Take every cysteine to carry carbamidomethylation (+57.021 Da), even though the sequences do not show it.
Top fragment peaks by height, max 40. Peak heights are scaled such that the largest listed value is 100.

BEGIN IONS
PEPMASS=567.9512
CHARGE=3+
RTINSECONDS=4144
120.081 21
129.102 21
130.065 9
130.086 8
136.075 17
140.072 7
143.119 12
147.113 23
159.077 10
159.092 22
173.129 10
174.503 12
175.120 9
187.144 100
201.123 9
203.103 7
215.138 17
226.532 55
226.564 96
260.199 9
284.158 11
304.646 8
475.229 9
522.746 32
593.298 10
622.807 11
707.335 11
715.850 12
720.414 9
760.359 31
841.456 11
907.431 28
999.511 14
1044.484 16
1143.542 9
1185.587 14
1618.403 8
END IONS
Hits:
#1 TGIWTVHFGIDNEGR [very high, 99%]
Chemical formula: C76H112N22O23; Calculated monoisotopic mass: 1700.8271 Da; Intensity explained: 33%; Order not fixed by the main ion series: T1-G2, I10-D11, N12-G14
Fragment matches:
ion	m/z
y(1)	175.120
y(4)	475.229
y(7)	760.359
y(8)	907.431
y(9)	1044.484
y(9)^2	522.746
y(10)	1143.542
y(11)^2	622.807
y(12)^2	715.850
b(2)	159.077
b(9)	999.511
y(12)-NH3^2	707.335
immonium F	120.081
immonium W	159.092

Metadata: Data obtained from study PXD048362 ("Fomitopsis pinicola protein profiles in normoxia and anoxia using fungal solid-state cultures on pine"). Organism of origin: Fomitopsis pinicola. Protease for the digest: trypsin. Acquisition was done on Orbitrap Exploris 480.